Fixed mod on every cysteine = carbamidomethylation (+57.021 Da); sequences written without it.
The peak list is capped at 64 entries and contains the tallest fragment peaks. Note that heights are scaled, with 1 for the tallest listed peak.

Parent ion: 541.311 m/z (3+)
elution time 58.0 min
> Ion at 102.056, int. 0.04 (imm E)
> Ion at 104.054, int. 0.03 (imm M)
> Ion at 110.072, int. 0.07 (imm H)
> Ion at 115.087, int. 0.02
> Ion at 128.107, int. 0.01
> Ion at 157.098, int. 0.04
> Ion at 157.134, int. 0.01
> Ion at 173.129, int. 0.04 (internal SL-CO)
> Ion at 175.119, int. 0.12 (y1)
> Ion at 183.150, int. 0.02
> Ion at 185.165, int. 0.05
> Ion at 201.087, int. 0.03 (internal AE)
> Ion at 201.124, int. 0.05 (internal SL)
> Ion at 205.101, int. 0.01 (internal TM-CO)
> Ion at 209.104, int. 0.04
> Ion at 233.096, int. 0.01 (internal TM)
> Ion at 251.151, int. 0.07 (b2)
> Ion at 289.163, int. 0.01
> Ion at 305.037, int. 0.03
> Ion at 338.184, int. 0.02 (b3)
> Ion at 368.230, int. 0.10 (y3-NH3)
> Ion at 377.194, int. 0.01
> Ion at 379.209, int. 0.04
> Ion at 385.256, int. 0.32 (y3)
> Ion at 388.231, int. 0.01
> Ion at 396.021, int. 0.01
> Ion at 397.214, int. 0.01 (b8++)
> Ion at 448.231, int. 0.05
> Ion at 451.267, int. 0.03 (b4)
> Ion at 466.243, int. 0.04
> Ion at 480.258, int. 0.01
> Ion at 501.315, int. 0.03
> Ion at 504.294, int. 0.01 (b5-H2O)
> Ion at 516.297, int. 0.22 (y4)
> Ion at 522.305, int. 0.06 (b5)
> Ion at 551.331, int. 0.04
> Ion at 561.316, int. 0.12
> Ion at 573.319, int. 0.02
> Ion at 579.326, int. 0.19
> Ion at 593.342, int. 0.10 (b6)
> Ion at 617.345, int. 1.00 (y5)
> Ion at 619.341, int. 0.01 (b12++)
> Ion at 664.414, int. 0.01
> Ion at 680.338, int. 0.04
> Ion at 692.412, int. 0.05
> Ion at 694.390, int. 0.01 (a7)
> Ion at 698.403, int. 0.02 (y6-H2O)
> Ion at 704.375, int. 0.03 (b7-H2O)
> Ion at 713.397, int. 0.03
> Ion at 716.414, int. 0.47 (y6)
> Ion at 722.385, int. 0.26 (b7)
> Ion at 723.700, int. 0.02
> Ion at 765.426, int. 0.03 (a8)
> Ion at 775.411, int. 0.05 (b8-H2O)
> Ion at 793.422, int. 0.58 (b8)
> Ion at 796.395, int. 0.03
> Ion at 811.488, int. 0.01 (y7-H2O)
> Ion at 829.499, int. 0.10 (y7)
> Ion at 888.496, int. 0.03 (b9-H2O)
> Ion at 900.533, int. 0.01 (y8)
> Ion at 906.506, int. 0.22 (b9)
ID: LHSLAAEALVTMPIR (confidence 0.99)
PTMs: none; Cleavages seen: 12 of 14; Source protein: Zinc finger protein 507 (ZNF507, Q8TCN5); Measured neutral mass: 1620.911 Da

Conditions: Taxon: Homo sapiens. Recorded for this sample: strain: U2OS; material: cells; method: Q Exactive HF; fraction: F3. Protein cleavage by trypsin. For these spectra the fragmentation method was HCD.